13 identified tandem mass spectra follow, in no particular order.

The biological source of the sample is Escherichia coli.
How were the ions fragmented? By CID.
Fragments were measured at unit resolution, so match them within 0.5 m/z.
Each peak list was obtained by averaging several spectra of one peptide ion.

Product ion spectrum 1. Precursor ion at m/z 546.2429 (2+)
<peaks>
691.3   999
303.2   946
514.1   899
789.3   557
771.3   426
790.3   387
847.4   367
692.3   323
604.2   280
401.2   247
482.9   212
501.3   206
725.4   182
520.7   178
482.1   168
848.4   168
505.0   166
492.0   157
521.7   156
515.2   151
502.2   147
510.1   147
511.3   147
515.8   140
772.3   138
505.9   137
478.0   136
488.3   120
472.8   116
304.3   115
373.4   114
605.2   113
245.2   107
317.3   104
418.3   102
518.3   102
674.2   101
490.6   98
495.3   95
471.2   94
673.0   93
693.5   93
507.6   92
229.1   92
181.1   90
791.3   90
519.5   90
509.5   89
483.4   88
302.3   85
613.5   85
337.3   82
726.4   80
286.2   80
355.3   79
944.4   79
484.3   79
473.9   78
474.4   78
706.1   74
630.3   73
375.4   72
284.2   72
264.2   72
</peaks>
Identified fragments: [(691.3, "y(6)"), (303.2, "y(2)"), (789.3, "b(8)"), (771.3, "b(8)-H2O"), (847.4, "y(8)"), (692.3, "y(6) 13C"), (604.2, "y(5)"), (401.2, "b(4)"), (848.4, "y(8) 13C"), (772.3, "b(8)-H2O 13C"), (488.3, "b(5)"), (472.8, "y(9)++"), (605.2, "y(5) 13C"), (245.2, "b(2)"), (418.3, "y(3)"), (674.2, "b(7)"), (286.2, "y(2)-NH3"), (944.4, "y(9)"), (284.2, "b(3)-H2O")]
Likeliest peptide: M[+15.9949]PGVSADDQR
Probability correct: 99%

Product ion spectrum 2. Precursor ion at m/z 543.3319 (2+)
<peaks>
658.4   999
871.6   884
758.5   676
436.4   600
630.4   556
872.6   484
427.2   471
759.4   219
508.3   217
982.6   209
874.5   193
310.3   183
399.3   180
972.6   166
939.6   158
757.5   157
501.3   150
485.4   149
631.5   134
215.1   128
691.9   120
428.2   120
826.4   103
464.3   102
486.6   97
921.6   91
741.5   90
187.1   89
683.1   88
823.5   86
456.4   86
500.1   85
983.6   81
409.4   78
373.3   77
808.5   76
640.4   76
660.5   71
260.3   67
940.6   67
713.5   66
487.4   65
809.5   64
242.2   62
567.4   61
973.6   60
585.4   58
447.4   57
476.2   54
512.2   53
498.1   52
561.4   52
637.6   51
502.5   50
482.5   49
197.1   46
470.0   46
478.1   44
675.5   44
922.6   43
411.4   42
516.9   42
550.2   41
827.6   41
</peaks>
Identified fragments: [(871.6, "y(7)"), (758.5, "y(6)"), (436.4, "y(7)++"), (630.4, "y(5)"), (872.6, "y(7) 13C"), (759.4, "y(6) 13C"), (310.3, "b(3)-H2O"), (972.6, "y(8)"), (939.6, "b(8)"), (501.3, "y(4)"), (631.5, "y(5) 13C"), (215.1, "b(2)"), (826.4, "b(7)"), (921.6, "b(8)-H2O"), (741.5, "y(6)-NH3"), (187.1, "a(2)"), (456.4, "b(4)"), (373.3, "y(3)"), (808.5, "b(7)-H2O"), (260.3, "y(2)"), (940.6, "b(8) 13C"), (713.5, "b(6)"), (242.2, "y(2)-H2O"), (567.4, "b(5)-H2O"), (973.6, "y(8) 13C"), (585.4, "b(5)"), (197.1, "b(2)-H2O"), (827.6, "b(7) 13C")]
Likeliest peptide: LTLQEQLLK
Probability correct: 99%

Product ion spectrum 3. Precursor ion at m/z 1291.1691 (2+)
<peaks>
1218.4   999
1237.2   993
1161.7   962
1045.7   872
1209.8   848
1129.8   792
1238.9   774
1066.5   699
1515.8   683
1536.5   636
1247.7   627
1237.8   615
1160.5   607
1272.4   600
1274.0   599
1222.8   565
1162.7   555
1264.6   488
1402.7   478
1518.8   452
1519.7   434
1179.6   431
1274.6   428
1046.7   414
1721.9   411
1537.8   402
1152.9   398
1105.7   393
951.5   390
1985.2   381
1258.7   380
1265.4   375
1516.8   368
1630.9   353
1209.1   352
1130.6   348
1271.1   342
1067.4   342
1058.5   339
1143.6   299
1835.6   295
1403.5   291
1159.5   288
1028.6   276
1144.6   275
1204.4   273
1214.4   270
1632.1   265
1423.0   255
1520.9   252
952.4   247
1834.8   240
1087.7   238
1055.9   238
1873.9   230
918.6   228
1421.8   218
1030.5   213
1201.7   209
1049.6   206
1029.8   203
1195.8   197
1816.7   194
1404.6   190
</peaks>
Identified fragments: [(1045.7, "y(9)"), (1129.8, "y(20)++"), (1066.5, "b(9)"), (1515.8, "y(13)"), (1536.5, "b(13)"), (1160.5, "y(10)"), (1222.8, "y(21)++"), (1402.7, "y(12)"), (1179.6, "b(10)"), (1046.7, "y(9) 13C"), (1721.9, "b(15)"), (951.5, "b(8)"), (1516.8, "y(13) 13C"), (1630.9, "y(14)"), (1067.4, "b(9) 13C"), (1058.5, "y(18)++"), (1143.6, "y(10)-NH3"), (1403.5, "y(12) 13C"), (1028.6, "y(9)-NH3"), (1632.1, "y(14) 13C"), (952.4, "b(8) 13C"), (1834.8, "b(16)"), (1873.9, "y(16)"), (1421.8, "b(12)"), (1049.6, "b(9)-NH3 or y(18)-H2O++"), (1816.7, "b(16)-H2O or y(15)")]
Likeliest peptide: HWAANQGWDLNKDGQIQFVLLK
Probability correct: 98%

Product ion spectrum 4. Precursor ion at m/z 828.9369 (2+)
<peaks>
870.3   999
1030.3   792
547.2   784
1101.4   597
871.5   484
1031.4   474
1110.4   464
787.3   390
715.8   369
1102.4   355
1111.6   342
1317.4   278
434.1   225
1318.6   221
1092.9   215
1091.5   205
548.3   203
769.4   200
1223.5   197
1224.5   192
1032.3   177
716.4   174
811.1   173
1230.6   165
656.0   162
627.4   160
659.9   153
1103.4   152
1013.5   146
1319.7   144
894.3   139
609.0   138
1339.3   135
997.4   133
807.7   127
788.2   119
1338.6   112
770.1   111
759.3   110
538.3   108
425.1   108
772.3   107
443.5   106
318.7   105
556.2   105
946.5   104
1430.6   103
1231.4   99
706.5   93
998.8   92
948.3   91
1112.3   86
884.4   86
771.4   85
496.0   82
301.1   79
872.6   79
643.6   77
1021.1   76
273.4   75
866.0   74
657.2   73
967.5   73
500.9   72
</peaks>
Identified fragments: [(870.3, "y(7)"), (1030.3, "y(8)"), (547.2, "y(4)"), (1101.4, "y(9)"), (1031.4, "y(8) 13C"), (1110.4, "b(10)"), (787.3, "b(7)"), (715.8, "y(12)++"), (1102.4, "y(9) 13C"), (1111.6, "b(10) 13C"), (1317.4, "y(11)"), (434.1, "y(3)"), (1318.6, "y(11) 13C"), (548.3, "y(4) 13C"), (1223.5, "b(11)"), (1224.5, "b(11) 13C"), (1230.6, "y(10)"), (627.4, "b(6)"), (997.4, "b(9)"), (788.2, "b(7) 13C"), (1338.6, "b(12)"), (759.3, "a(7)"), (538.3, "b(5)-H2O"), (772.3, "y(13)++"), (556.2, "b(5)"), (1430.6, "y(12)"), (1231.4, "y(10) 13C"), (884.4, "b(8)"), (301.1, "y(2)-H2O")]
Likeliest peptide: LLLSEAC[+57.0215]PLILDYH
Probability correct: 99%

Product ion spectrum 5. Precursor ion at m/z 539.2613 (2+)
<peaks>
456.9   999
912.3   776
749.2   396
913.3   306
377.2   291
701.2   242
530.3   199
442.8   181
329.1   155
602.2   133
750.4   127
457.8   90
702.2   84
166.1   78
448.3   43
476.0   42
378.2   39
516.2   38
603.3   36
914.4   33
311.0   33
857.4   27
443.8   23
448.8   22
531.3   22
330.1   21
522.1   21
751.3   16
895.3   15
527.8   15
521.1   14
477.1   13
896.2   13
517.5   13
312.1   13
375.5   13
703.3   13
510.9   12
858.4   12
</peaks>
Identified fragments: [(456.9, "b(7)++"), (912.3, "b(7)"), (749.2, "b(6)"), (913.3, "b(7) 13C"), (377.2, "b(3)"), (701.2, "y(5)"), (530.3, "p-H2O++"), (329.1, "y(2)"), (602.2, "b(5)"), (702.2, "y(5) 13C"), (166.1, "y(1)"), (476.0, "y(3)"), (378.2, "b(3) 13C"), (603.3, "b(5) 13C"), (311.0, "y(2)-H2O"), (857.4, "y(6)"), (477.1, "y(3) 13C"), (858.4, "y(6) 13C")]
Likeliest peptide: GYRPQFYF
Probability correct: 99%

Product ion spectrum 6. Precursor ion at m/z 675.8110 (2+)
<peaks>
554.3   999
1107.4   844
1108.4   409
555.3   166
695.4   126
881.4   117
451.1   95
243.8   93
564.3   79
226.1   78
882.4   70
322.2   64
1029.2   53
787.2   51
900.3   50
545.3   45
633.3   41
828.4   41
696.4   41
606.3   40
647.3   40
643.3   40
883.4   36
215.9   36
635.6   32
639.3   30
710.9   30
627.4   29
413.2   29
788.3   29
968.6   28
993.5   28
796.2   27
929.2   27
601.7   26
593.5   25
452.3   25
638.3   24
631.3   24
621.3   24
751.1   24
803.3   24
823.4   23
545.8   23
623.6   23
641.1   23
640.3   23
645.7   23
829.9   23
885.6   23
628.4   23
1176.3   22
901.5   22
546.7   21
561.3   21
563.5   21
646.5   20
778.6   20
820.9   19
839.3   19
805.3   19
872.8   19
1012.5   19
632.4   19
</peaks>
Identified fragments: [(554.3, "y(8)++"), (1107.4, "y(8)"), (1108.4, "y(8) 13C"), (695.4, "y(5)"), (881.4, "y(6)"), (451.1, "y(3)"), (243.8, "b(2)"), (564.3, "y(4)"), (226.1, "b(2)-H2O"), (322.2, "y(2)"), (1029.2, "b(8)"), (787.2, "b(6)"), (900.3, "b(7)"), (696.4, "y(5) 13C"), (215.9, "a(2)"), (639.3, "b(5)-NH3"), (788.3, "b(6) 13C"), (452.3, "y(3) 13C"), (638.3, "b(5)-H2O"), (1176.3, "b(9)")]
Likeliest peptide: NEPEWMLEFR
Probability correct: 99%

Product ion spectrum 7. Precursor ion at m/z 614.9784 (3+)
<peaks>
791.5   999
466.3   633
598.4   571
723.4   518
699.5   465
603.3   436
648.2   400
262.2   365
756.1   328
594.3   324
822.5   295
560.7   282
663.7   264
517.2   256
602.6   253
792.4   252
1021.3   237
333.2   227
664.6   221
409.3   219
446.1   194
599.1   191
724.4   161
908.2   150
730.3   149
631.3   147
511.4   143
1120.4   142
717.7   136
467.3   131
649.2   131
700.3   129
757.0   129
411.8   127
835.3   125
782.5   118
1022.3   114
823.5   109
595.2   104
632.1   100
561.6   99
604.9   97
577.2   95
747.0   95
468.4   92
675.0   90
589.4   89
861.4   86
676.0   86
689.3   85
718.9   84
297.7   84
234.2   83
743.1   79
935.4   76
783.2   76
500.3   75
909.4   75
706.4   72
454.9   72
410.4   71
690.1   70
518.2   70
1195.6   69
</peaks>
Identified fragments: [(791.5, "y(14)++ or b(14)++"), (466.3, "y(4)"), (598.4, "y(10)++"), (723.4, "y(6)"), (699.5, "y(12)++"), (262.2, "y(2) or b(2)"), (756.1, "y(13)++"), (594.3, "y(5)"), (822.5, "y(7)"), (560.7, "b(10)++"), (517.2, "b(5)"), (333.2, "b(3)"), (409.3, "y(3)"), (724.4, "y(6) 13C"), (631.3, "b(6)-NH3"), (511.4, "b(9)++"), (467.3, "y(4) 13C"), (411.8, "y(7)++"), (782.5, "b(14)-H2O++ or y(14)-H2O++"), (823.5, "y(7) 13C"), (595.2, "y(5) 13C"), (689.3, "b(12)++"), (297.7, "y(5)++"), (234.2, "a(2)"), (935.4, "y(8)"), (500.3, "b(5)-NH3"), (706.4, "y(6)-NH3"), (454.9, "b(8)++"), (410.4, "y(3) 13C"), (518.2, "b(5) 13C"), (1195.6, "y(10)")]
Likeliest peptide: NFALAMPYLVEQGFSR
Probability correct: 99%

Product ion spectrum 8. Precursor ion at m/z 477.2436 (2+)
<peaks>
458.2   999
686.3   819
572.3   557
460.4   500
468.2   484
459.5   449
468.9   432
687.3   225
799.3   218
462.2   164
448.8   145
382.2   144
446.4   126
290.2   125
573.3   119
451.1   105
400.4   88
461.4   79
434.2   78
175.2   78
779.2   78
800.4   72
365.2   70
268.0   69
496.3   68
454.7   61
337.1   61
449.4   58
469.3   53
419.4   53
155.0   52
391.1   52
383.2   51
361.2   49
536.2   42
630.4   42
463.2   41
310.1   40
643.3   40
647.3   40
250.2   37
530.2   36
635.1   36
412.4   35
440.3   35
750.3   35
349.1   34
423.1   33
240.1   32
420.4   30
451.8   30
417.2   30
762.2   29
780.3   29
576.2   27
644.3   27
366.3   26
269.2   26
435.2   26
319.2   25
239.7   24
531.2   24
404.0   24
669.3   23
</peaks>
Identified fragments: [(458.2, "y(4)"), (686.3, "y(6)"), (572.3, "y(5)"), (468.2, "p-H2O++"), (687.3, "y(6) 13C"), (799.3, "y(7)"), (448.8, "y(8)++"), (382.2, "b(4)"), (290.2, "y(2)"), (573.3, "y(5) 13C"), (400.4, "y(7)++"), (175.2, "y(1)"), (800.4, "y(7) 13C"), (365.2, "b(4)-NH3"), (496.3, "b(5)"), (155.0, "b(2)"), (383.2, "b(4) 13C"), (361.2, "y(3)"), (647.3, "b(7)-NH3"), (250.2, "b(3)-H2O"), (240.1, "a(3)"), (576.2, "b(6)-NH3"), (669.3, "y(6)-NH3")]
Likeliest peptide: GPLNNPADR
Probability correct: 99%

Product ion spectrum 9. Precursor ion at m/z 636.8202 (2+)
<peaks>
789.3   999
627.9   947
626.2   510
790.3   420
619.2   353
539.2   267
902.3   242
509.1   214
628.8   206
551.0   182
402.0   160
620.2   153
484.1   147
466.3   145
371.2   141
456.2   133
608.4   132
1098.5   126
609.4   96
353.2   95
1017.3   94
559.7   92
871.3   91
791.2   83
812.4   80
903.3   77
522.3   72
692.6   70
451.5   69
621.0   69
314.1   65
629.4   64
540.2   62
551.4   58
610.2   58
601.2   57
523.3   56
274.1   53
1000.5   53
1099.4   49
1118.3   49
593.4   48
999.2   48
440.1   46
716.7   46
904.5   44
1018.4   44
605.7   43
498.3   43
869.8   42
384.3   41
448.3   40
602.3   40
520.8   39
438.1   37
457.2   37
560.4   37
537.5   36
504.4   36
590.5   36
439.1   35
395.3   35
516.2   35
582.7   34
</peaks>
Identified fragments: [(789.3, "y(6)"), (627.9, "p-H2O++"), (626.2, "y(5)"), (790.3, "y(6) 13C"), (539.2, "y(4)"), (902.3, "y(7)"), (509.1, "y(8)++"), (402.0, "y(3)"), (484.1, "b(5)"), (466.3, "b(5)-H2O"), (371.2, "b(4)"), (456.2, "a(5)"), (608.4, "y(10)++"), (1098.5, "b(10)"), (353.2, "b(4)-H2O"), (1017.3, "y(8)"), (559.7, "y(9)++"), (871.3, "b(8)"), (903.3, "y(7) 13C"), (540.2, "y(4) 13C"), (274.1, "y(2)"), (1099.4, "b(10) 13C"), (1118.3, "y(9)"), (1018.4, "y(8) 13C")]
Likeliest peptide: GPTDIYSHQVR
Probability correct: 99%

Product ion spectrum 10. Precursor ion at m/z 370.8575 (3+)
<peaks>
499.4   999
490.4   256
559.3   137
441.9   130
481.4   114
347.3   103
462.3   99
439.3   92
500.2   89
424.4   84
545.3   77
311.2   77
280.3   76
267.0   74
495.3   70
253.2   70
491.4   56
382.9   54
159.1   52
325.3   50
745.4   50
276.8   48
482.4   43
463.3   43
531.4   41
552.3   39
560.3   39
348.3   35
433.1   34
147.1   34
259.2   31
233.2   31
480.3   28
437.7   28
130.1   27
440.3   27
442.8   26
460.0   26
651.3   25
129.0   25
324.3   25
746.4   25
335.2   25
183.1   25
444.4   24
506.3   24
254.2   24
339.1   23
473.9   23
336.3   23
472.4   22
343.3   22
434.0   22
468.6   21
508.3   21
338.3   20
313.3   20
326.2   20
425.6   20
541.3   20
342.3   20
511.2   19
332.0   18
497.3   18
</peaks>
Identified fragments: [(499.4, "y(8)++"), (490.4, "y(8)-H2O++"), (559.3, "y(5)"), (441.9, "y(7)++"), (347.3, "y(3)"), (462.3, "y(4)"), (424.4, "b(7)-H2O++"), (159.1, "imm. W"), (745.4, "y(6)"), (463.3, "y(4) 13C"), (552.3, "b(4)"), (560.3, "y(5) 13C"), (147.1, "y(1)"), (746.4, "y(6) 13C")]
Likeliest peptide: LDHWPDTVK
Probability correct: 99%

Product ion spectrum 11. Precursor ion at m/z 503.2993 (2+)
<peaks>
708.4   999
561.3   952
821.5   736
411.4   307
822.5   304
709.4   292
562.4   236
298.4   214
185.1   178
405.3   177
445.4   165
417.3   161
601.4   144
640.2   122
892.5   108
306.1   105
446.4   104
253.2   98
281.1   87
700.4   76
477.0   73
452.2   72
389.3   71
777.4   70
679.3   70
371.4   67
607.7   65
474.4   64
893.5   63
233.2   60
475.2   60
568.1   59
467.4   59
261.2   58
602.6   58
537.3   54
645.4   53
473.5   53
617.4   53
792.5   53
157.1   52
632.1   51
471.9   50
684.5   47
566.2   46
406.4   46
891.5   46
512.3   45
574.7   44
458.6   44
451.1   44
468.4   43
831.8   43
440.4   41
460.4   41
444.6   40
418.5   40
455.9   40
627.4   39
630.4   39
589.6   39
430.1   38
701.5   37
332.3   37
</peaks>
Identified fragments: [(708.4, "y(6)"), (561.3, "y(5)"), (821.5, "y(7)"), (411.4, "y(7)++"), (822.5, "y(7) 13C"), (709.4, "y(6) 13C"), (562.4, "y(5) 13C"), (298.4, "b(3)"), (185.1, "b(2)"), (405.3, "y(3)"), (445.4, "b(4)"), (417.3, "a(4)"), (601.4, "b(6)"), (892.5, "y(8)"), (306.1, "y(2)"), (281.1, "y(5)++ or b(3)-NH3"), (700.4, "b(7)"), (893.5, "y(8) 13C"), (602.6, "b(6) 13C"), (406.4, "y(3) 13C"), (701.5, "b(7) 13C")]
Likeliest peptide: IAIFGVVMR
Probability correct: 99%

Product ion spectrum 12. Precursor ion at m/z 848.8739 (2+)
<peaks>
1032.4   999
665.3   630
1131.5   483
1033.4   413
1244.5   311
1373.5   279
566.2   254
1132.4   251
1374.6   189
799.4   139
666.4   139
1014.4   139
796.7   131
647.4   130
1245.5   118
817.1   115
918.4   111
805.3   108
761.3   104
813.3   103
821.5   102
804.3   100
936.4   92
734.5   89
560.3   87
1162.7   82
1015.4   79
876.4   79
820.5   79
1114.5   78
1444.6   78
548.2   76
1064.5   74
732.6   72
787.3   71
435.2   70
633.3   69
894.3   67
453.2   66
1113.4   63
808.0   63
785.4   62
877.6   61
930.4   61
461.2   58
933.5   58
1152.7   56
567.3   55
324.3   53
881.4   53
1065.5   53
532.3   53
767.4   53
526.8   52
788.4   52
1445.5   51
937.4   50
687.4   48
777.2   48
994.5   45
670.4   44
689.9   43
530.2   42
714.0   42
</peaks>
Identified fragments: [(1032.4, "b(9)"), (665.3, "y(6)"), (1131.5, "b(10)"), (1033.4, "b(9) 13C"), (1244.5, "b(11)"), (1373.5, "b(12)"), (566.2, "y(5)"), (1132.4, "b(10) 13C"), (1374.6, "b(12) 13C"), (666.4, "y(6) 13C"), (1014.4, "b(9)-H2O"), (1245.5, "b(11) 13C"), (918.4, "y(9)-H2O"), (761.3, "b(6)"), (821.5, "y(8)"), (936.4, "y(9)"), (876.4, "b(7)"), (1114.5, "b(10)-NH3"), (1444.6, "b(13)"), (548.2, "y(5)-H2O"), (1064.5, "y(10)"), (435.2, "y(4)-H2O"), (633.3, "b(5)"), (453.2, "y(4)"), (1113.4, "b(10)-H2O"), (567.3, "y(5) 13C"), (1065.5, "y(10) 13C"), (1445.5, "b(13) 13C"), (937.4, "y(9) 13C")]
Likeliest peptide: LDQM[+15.9949]EQDGVVLEAM[+15.9949]S
Probability correct: 99%

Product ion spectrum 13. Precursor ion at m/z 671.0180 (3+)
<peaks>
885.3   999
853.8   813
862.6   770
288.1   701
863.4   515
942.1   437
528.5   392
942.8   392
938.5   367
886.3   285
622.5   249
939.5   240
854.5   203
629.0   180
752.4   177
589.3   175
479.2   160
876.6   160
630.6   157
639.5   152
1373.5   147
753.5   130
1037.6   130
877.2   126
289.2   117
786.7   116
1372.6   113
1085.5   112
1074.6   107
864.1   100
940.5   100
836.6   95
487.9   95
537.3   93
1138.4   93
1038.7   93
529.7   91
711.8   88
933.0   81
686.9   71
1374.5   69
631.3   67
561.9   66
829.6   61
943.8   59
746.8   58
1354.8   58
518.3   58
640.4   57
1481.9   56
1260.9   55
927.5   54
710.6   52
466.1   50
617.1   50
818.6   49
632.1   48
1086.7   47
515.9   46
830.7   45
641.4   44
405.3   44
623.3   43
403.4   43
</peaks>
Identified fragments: [(885.3, "y(15)++"), (862.6, "b(15)++"), (288.1, "y(2)"), (942.1, "y(16)++"), (528.5, "b(10)-H2O++"), (938.5, "y(7)"), (939.5, "y(7) 13C"), (752.4, "y(6)"), (589.3, "y(5)"), (630.6, "b(11)++"), (639.5, "b(6)"), (1037.6, "y(8)"), (1372.6, "y(11)"), (836.6, "y(14)++"), (487.9, "b(9)++"), (537.3, "b(10)++ or b(14)+++"), (1038.7, "y(8) 13C"), (711.8, "b(12)++"), (933.0, "y(16)-H2O++"), (686.9, "y(11)++"), (518.3, "y(4)"), (640.4, "b(6) 13C"), (403.4, "y(3)")]
Likeliest peptide: KNPVSIPHTVWYADDIR
Probability correct: 99%